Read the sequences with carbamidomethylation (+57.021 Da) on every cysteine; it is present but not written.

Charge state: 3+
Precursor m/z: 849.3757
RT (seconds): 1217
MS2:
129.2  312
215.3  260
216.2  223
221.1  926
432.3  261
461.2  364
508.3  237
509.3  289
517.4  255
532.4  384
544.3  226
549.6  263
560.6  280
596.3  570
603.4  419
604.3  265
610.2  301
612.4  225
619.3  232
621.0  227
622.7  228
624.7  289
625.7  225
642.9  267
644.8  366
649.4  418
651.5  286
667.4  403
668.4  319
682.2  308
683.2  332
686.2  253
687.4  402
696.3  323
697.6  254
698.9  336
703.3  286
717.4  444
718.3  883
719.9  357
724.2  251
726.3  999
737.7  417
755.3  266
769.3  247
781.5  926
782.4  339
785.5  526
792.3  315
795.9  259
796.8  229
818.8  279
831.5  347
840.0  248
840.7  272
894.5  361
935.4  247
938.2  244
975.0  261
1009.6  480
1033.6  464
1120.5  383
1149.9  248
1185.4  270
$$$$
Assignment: TFATM[Oxidation]DHNVSTTSQDINASGSM[Oxidation]AK
Confidence: 90%
Mods: oxidation on M5 and oxidation on M22; Monoisotopic mass: 2545.1061 Da; Error: -0.3 ppm; Bonds covered: 9 of 23; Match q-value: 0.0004; From protein: 3-isopropylmalate dehydratase large subunit (leuC, P56934); Protein positions: 57-80; Precursor neutral mass: 2545.105 Da; Order taken from the database: T1-F2, A3-V9, T11-Q14, G20-K24
Peaks accounted for: y(5) = 509.3, y(6) +S = 596.3, y(7) +A = 667.4, y(8) +N = 781.5, y(9) +I = 894.5, y(10) +D = 1009.6, y(22)(2+) = 1149.9, b(9) = 1033.6, b(9)(2+) = 517.4, b(10) +S = 1120.5, b(14)(2+) = 769.3, y(1)-H2O = 129.2, a(2) = 221.1, y(8)+i = 782.4

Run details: The sample was obtained from Buchnera aphidicola str. APS (Acyrthosiphon pisum). Sample details: strain: APS (symbiont of Acyrthosiphon pisum); material: Buchnera cells isolated from pea aphids; host: Acyrthosiphon pisum line LSR1, 4th instar. The protease here was trypsin. Acquisition instrument: Orbitrap Fusion. The fragment scans are low resolution (about ±0.5 m/z).